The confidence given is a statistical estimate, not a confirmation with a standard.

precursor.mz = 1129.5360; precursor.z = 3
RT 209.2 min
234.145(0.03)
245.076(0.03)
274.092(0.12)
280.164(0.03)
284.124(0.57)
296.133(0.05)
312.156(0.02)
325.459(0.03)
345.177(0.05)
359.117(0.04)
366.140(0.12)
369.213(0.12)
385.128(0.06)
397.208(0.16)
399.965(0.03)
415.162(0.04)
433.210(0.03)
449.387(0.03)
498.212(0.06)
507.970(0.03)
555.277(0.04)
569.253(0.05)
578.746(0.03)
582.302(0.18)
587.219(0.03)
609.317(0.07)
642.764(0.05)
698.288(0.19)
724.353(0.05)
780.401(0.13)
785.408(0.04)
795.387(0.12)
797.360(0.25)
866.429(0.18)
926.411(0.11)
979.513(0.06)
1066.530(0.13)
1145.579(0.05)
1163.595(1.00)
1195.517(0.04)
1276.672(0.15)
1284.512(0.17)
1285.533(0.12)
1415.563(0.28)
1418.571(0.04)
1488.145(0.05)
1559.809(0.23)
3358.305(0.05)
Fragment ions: 234.145 y2; 609.317 y5; 724.353 y6; 795.387 y7; 866.429 y8; 979.513 y9; 1066.530 y10; 1163.595 y11; 582.302 y11^2+; 1276.672 y12; 1559.809 y15; 780.401 y15^2+; 797.360 b6; 345.177 y3-H2O; 1145.579 y11-H2O; 1195.517 b21-H2O^2+; 245.076 internal DE; 284.124 internal PAD; 359.117 internal END; 369.213 internal PSLA; 385.128 internal SHC(+57.02); 397.208 internal PADL; 415.162 internal MPAD; 433.210 internal ADFV; 498.212 internal SHC(+57.02)I; 555.277 internal PSLAAD
Best match: (+42.01)-LEKSHC(+57.02)IAEVENDEMPADLPSLAADFVESK
Match confidence: 0.90
Not ruled out: none
Chemical formula: C145H228N36O53S2; Calculated mass: 3385.5694 Da; Share of listed intensity explained: 70%; Cleavages seen: 11 of 29; Protein match: Albumin (ALB, P02768); Protein positions: 308-337; Observed mass: 3385.586 Da

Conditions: The analysed material came from Homo sapiens. Recorded for this sample: material: colon mucosa biopsy; clinical group: rheumatoid arthritis, gastrointestinal healthy; method: label-free LC-MS/MS, Q Exactive Plus, positive DDA. Fragmentation mode: HCD.